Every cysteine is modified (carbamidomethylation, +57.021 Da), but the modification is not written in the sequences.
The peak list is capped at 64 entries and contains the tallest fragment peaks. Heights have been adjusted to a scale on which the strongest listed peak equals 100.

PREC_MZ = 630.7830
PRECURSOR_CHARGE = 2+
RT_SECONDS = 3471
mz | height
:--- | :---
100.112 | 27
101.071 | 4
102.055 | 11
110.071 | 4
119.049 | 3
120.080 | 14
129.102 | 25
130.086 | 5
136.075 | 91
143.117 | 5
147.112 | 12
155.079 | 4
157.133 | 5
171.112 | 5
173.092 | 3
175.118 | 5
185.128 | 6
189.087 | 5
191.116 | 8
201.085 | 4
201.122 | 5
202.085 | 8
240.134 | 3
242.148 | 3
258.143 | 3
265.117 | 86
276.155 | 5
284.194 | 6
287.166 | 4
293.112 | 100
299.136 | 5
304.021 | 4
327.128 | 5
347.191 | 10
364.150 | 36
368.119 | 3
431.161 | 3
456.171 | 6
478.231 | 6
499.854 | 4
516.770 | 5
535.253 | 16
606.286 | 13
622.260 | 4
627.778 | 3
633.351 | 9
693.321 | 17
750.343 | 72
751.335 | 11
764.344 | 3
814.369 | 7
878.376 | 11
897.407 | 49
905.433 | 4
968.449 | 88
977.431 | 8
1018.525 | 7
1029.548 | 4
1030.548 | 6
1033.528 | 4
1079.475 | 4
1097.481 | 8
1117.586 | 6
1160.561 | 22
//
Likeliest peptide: YEAFGSAGMAEK
Confidence in the match: secure, 99%
PTMs: none
Chemical formula: C55H81N13O19S
Calculated monoisotopic mass: 1259.5492 Da
Matched intensity: 73%
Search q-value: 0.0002
From protein: Fructose-1,6-bisphosphate aldolase (fba, A0A9E4U1K2)
Peaks accounted for:
147.112,y1
276.155,y2
347.191,y3
478.231,y4
535.253,y5
606.286,y6
693.321,y7
750.343,y8
897.407,y9
968.449,y10
1097.481,y11
293.112,b2
364.150,b3
129.102,y1-18
130.086,y1-17
258.143,y2-18
1079.475,y11-18
265.117,a2
622.260,p-17(2+)
173.092,int(EA-28)
201.085,int(EA)
102.055,imm(E)
120.080,imm(F)
136.075,imm(Y)

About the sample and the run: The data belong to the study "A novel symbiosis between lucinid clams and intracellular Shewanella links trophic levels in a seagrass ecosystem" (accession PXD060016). Conditions of this sample: organism: Loripes orbiculatus with symbionts (Candidatus Thiodiazotropha taylori, Shewanella sp.); material: gill tissue; setting: intertidal seagrass sediment. Digestion: trypsin. Measured on Q Exactive HF (HCD).